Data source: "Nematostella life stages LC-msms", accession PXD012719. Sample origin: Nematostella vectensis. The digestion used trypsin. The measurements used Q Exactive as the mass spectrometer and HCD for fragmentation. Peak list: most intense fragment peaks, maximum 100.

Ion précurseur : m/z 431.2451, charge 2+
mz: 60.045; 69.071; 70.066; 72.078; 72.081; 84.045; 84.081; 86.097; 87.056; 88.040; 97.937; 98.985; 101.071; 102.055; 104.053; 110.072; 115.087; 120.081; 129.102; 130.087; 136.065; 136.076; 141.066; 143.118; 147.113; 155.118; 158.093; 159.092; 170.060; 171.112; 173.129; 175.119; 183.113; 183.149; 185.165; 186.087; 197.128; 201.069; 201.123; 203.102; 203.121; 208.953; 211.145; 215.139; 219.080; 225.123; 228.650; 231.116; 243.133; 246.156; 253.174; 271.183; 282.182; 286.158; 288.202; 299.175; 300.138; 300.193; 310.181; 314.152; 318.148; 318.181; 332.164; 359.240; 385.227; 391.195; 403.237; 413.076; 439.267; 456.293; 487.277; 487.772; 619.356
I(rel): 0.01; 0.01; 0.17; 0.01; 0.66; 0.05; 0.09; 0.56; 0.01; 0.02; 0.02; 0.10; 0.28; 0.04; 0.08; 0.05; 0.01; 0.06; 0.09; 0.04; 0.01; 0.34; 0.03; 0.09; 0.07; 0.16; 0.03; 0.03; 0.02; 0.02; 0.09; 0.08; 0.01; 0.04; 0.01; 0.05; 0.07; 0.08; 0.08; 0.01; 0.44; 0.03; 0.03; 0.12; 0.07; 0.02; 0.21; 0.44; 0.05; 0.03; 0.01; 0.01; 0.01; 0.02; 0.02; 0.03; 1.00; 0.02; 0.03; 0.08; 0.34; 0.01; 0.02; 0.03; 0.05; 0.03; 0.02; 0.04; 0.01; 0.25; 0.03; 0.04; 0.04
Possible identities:
1) ELYPIAR (prob. 95%)
PTMs: none | Formula: C40H64N10O11 | Theoretical neutral mass: 860.4756 Da | Error: +0.1 ppm | Cleavages seen: 5 of 6 | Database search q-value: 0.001 | Species: Nematostella vectensis
Fragment ions:
175.119 y1
246.156 y2
359.240 y3
456.293 y4
228.650 y4^2
619.356 y5
310.181 y5^2
243.133 b2
158.093 y1-17
439.267 y4-17
225.123 b2-18
102.055 a1
215.139 a2
282.182 internal PIA
70.066 immonium P
84.045 immonium E-18
86.097 immonium L/I
136.076 immonium Y